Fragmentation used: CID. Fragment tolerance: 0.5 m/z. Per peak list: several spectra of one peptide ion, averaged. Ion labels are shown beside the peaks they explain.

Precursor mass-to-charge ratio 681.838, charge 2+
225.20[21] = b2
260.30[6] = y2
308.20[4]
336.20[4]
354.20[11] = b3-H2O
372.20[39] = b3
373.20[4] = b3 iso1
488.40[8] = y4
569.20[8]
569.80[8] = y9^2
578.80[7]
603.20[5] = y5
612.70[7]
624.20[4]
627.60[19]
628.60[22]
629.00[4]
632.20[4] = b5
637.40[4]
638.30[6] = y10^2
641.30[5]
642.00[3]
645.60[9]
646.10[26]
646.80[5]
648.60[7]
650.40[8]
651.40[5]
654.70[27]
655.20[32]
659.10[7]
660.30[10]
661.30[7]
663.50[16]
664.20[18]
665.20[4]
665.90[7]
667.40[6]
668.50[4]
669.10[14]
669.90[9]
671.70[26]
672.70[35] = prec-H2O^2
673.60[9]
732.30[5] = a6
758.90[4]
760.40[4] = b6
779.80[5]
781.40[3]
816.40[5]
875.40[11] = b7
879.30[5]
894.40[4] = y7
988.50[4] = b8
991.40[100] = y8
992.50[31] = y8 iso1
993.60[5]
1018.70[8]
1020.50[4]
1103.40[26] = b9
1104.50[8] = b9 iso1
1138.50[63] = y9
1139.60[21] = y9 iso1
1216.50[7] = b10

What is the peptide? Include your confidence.
SHFPYQDIDLK
Estimated confidence: 0.99

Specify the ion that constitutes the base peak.
It is y8 at m/z 991.40: the last 8 residues (PYQDIDLK), charge 1+.